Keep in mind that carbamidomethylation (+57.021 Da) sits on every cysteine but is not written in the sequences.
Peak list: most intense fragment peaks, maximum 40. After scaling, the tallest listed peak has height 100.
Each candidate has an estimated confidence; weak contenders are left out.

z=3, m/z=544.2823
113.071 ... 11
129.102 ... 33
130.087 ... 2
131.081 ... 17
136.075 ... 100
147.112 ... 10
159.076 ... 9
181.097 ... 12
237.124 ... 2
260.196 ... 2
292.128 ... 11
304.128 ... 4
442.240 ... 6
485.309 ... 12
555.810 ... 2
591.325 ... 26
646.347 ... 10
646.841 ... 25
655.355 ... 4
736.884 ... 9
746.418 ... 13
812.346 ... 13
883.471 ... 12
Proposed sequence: GTYQANLHFNPQIK
Chance of being right: 0.99
Next best: none close
Modified residues: none
Formula: C74H111N21O21
Calculated monoisotopic mass: 1629.8263 Da
Precursor error: -0.8 ppm
Intensity explained: 86%
Cleavages seen: 9 of 13
From protein: Nucleoside-specific outer membrane channel protein Tsx (PP_4293, Q88F07)
Species: Pseudomonas putida
Precursor neutral mass: 1629.825 Da
Order not fixed by the main ion series: G1-T2, N6-L7, F9-N10, P11-Q12
Peak labels:
| m/z | ion |
|---|---|
| 129.102 | y1-H2O |
| 130.087 | y1-NH3 |
| 131.081 | a2 |
| 136.075 | imm. Y |
| 147.112 | y1 |
| 159.076 | b2 |
| 260.196 | y2 |
| 292.128 | internal YQ |
| 304.128 | b3-H2O |
| 442.240 | y7²⁺ |
| 485.309 | y4 |
| 555.810 | y9²⁺ |
| 591.325 | y10²⁺ |
| 646.841 | y11-NH3²⁺ |
| 655.355 | y11²⁺ |
| 736.884 | y12²⁺ |
| 746.418 | y6 |
| 883.471 | y7 |

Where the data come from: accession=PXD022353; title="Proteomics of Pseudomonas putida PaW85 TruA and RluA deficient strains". The sample was prepared from Pseudomonas putida KT2440. Conditions of this sample: strain: PaW85 (KT2440 isogenic); material: whole cells; genotype: rluA deletion; medium: M9 glucose + casamino acids; time: mid-log phase. Enzyme used for proteolysis: trypsin. MS instrument: LTQ Orbitrap XL.